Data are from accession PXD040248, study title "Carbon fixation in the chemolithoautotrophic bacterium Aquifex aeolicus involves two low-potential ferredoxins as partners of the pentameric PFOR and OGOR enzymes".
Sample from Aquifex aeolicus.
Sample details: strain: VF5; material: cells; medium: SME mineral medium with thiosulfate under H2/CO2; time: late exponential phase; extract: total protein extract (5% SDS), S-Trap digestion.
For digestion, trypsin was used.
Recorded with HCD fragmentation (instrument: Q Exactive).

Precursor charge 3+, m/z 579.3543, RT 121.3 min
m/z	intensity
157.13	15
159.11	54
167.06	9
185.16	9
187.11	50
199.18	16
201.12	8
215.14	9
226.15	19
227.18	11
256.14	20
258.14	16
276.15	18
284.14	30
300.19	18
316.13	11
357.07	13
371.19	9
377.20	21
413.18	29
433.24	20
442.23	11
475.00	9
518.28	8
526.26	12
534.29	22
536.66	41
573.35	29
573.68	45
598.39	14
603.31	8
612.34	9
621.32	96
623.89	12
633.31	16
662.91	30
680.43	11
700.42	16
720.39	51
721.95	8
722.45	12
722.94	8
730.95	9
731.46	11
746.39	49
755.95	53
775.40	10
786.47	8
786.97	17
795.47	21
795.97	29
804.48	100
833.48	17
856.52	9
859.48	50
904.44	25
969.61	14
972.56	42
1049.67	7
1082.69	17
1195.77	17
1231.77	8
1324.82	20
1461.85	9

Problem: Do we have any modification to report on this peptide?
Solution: None.

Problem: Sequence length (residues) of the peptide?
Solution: 14 residues.

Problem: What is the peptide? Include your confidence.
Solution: KPWEIIIRPIITEK 99%

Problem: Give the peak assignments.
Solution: b2+ at 226.15 | y2-H2O+ at 258.14 | y2+ at 276.15 | y3+ at 377.20 | internal-PWE at 413.18 | internal-PWEI at 526.26 | y13+++ at 536.66 | prec-H2O+++ at 573.35 | prec-NH3+++ at 573.68 | y10++ at 598.39 | b10++ at 623.89 | y11++ at 662.91 | b11++ at 680.43 | y6+ at 700.42 | b12-H2O++ at 721.95 | b12-H2O++ M+1 at 722.45 | b12++ at 730.95 | b12++ M+1 at 731.46 | y12++ at 755.95 | b13-H2O++ at 786.47 | b13-NH3++ at 786.97 | b13++ at 795.47 | b13++ M+1 at 795.97 | y13++ at 804.48 | y7+ at 856.52 | y8+ at 969.61 | y9+ at 1082.69 | y10+ at 1195.77 | y11+ at 1324.82